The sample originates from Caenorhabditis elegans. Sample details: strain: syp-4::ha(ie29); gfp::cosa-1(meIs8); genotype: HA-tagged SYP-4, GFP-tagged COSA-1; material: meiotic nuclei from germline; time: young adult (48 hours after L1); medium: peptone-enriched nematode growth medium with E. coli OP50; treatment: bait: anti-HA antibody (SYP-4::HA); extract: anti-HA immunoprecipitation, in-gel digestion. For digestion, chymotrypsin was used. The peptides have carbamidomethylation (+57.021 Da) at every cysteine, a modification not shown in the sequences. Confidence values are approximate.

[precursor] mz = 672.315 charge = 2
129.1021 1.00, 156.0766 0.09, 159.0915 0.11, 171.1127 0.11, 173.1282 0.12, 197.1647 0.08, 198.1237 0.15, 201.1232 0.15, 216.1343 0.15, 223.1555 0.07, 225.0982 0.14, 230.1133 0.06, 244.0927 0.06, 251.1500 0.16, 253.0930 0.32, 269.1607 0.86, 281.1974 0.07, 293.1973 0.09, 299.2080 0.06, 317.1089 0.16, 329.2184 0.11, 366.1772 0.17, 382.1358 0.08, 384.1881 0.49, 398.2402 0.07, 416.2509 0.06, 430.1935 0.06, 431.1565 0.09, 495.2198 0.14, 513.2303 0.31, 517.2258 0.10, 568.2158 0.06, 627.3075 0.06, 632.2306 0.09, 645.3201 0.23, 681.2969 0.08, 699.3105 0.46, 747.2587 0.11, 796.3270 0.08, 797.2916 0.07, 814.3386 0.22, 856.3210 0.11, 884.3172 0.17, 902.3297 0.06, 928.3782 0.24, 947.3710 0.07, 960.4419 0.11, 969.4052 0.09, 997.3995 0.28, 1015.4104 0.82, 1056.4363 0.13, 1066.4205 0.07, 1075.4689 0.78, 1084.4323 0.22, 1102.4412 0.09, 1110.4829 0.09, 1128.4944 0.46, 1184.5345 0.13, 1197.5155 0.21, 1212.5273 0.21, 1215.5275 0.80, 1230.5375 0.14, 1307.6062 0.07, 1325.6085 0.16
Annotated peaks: [(269.1607, "y2 +HL"), (384.1881, "y3 +D"), (513.2303, "y4 +E"), (699.3105, "y5 +W"), (814.3386, "y6 +D"), (928.3782, "y7 +N"), (1015.4104, "y8 +S"), (1128.4944, "y9 +L"), (1215.5275, "y10 +S"), (216.1343, "b2 +KS"), (329.2184, "b3 +L"), (416.2509, "b4 +S"), (645.3201, "b6 +ND"), (960.4419, "b8 +WE"), (1075.4689, "b9 +D"), (1212.5273, "b10 +H"), (251.1500, "y2-H2O"), (366.1772, "y3-H2O"), (495.2198, "y4-H2O"), (681.2969, "y5-H2O"), (796.3270, "y6-H2O"), (997.3995, "y8-H2O"), (1110.4829, "y9-H2O"), (1197.5155, "y10-H2O"), (198.1237, "b2-H2O"), (398.2402, "b4-H2O"), (627.3075, "b6-H2O"), (1184.5345, "a10"), (173.1282, "int(SL-CO)"), (201.1232, "int(SL)"), (225.0982, "int(DH-CO)"), (253.0930, "int(DH)"), (317.1089, "int(SND)"), (382.1358, "int(EDH)"), (430.1935, "int(LSND)"), (431.1565, "int(DWE)"), (568.2158, "int(WEDH)"), (159.0915, "imm W")]
Potential peptides:
1) KSLSNDWEDHL (prob. 0.99)
Molecular formula: C58H86N16O21 | Theoretical neutral mass: 1342.6153 Da | Explained intensity: 73% | Bonds covered: 10 of 10 | From protein: Heat shock protein 90 (hsp-90, Q18688) | Protein's organism: Caenorhabditis elegans | Residues the ladder does not order: none